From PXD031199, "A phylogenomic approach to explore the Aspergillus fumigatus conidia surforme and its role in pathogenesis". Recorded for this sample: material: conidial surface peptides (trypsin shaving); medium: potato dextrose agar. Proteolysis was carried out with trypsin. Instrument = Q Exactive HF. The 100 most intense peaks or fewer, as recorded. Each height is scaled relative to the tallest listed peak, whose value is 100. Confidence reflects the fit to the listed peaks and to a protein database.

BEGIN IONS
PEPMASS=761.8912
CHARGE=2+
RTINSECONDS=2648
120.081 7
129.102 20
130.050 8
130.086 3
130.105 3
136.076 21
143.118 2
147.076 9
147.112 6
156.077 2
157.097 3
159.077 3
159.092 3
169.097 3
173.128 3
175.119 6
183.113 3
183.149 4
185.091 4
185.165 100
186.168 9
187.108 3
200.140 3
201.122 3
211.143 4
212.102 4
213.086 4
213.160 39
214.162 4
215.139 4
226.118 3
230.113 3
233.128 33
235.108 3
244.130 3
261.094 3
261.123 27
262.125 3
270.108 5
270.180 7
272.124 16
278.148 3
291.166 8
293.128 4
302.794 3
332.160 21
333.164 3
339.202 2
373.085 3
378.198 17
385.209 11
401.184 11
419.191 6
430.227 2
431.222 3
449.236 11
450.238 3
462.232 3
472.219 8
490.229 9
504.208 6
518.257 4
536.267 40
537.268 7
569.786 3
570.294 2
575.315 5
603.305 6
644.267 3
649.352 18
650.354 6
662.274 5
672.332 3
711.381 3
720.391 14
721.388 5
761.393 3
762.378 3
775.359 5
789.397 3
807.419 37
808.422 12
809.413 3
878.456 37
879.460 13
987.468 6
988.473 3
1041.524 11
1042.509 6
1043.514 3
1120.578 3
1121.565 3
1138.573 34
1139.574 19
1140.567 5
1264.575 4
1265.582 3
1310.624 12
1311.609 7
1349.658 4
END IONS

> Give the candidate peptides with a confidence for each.
IVGDPYASAISASGSK
Confidence: firm

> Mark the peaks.
129.102 y1-H2O, 130.086 y1-NH3, 130.105 y1-H2O M+1, 136.076 imm Y, 147.112 y1, 157.097 int. VG, 159.077 int. AS, 173.128 int. IS-CO, 183.113 int. IS-H2O, 185.091 int. DP-CO, 185.165 a2, 186.168 a2 M+1, 201.122 int. IS, 212.102 int. ASA-H2O, 213.086 int. DP, 213.160 b2, 214.162 b2 M+1, 230.113 int. ASA, 233.128 int. PY-CO, 235.108 int. YA, 261.123 int. PY, 262.125 int. PY M+1, 270.108 int. GDP, 270.180 b3, 272.124 int. VGD, 291.166 y3, 332.160 int. PYA, 333.164 int. PYA M+1, 378.198 y4, 385.209 b4, 419.191 int. PYAS, 431.222 y5-H2O, 449.236 y5, 450.238 y5 M+1, 490.229 int. PYASA, 518.257 y6-H2O, 536.267 y6, 537.268 y6 M+1, 569.786 y12 2+, 649.352 y7, 650.354 y7 M+1, 720.391 y8, 721.388 y8 M+1, 807.419 y9, 808.422 y9 M+1, 878.456 y10, 879.460 y10 M+1, 1041.524 y11, 1138.573 y12, 1139.574 y12 M+1, 1310.624 y14

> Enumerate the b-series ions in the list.
b2, b3 and b4.

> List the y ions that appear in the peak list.
y1, y3, y4, y5, y6, y7, y8, y9, y10, y11, y12 and y14.

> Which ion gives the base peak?
m/z 185.165 = a2; the first 2 residues (IV), charge 1+, minus CO.